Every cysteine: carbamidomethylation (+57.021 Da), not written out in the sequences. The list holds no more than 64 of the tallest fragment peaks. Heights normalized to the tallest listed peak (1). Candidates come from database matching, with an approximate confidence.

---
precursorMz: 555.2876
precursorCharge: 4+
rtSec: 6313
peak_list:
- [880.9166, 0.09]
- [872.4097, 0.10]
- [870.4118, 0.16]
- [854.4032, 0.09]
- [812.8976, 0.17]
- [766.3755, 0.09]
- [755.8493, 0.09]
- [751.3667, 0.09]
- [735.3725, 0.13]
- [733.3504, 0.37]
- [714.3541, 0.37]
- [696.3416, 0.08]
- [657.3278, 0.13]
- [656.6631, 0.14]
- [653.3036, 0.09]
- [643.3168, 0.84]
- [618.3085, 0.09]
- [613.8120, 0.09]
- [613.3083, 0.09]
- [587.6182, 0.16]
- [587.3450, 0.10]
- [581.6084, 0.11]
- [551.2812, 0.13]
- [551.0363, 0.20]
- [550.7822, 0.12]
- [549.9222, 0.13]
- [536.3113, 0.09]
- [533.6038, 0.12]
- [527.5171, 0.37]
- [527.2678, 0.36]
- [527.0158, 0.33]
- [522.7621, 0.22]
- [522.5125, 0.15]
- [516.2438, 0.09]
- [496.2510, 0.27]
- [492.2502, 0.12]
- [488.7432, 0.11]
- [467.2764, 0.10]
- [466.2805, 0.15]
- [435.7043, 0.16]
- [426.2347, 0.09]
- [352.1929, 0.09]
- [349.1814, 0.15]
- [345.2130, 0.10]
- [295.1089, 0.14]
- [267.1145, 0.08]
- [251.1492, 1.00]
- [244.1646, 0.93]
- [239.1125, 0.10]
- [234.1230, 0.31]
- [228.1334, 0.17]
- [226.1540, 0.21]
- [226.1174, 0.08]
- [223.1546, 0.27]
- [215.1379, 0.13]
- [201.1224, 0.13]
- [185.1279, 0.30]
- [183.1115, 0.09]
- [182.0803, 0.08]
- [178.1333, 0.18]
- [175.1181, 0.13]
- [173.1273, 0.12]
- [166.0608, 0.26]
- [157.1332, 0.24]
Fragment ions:
| m/z | ion |
|---|---|
| 223.1546 | a2 |
| 226.1540 | y2-H2O |
| 244.1646 | y2 |
| 251.1492 | b2 |
| 345.2130 | y3 |
| 352.1929 | b3 |
| 435.7043 | y7(2+) |
| 488.7432 | b9-NH3(2+) |
| 492.2502 | y8(2+) |
| 527.0158 | y18(4+) |
| 527.2678 | y18(4+)+i |
| 527.5171 | y18(4+)+2i |
| 550.7822 | p-H2O(4+) |
| 551.0363 | p-NH3(4+) |
| 587.6182 | b15(3+) |
| 613.3083 | y10(2+) |
| 613.8120 | y10(2+)+i |
| 618.3085 | b11(2+) |
| 656.6631 | y17(3+) |
| 733.3504 | y6 |
| 766.3755 | b7 |
| 812.8976 | y14(2+) |
| 870.4118 | y7 |
| 872.4097 | b15-NH3(2+) |
| 880.9166 | b15(2+) |
Peptide call: LHTNKGDLNLELHCDLTPK [confident]
Modifications: only the fixed ones
Formula: C95H156N28O31S
Calculated mass: 2217.1212 Da
Precursor error: +0.0 ppm
Cleavages seen: 12 of 18
Source protein: RING-type E3 ubiquitin-protein ligase PPIL2 (PPIL2, Q13356)
Taxon: Homo sapiens
Neutral mass: 2217.121 Da
Residues whose order the peaks leave open: N4-K5, G6-D7, L8-N9, L10-E11, C14-D15, P18-K19

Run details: The sample comes from Homo sapiens. Recorded for this sample: strain: K562; treatment: none (nuclear proteome); extract: nuclear extract, FASP digest; method: label-free, UPS2 spike-in. The digest was prepared with trypsin. Ions fragmented via HCD.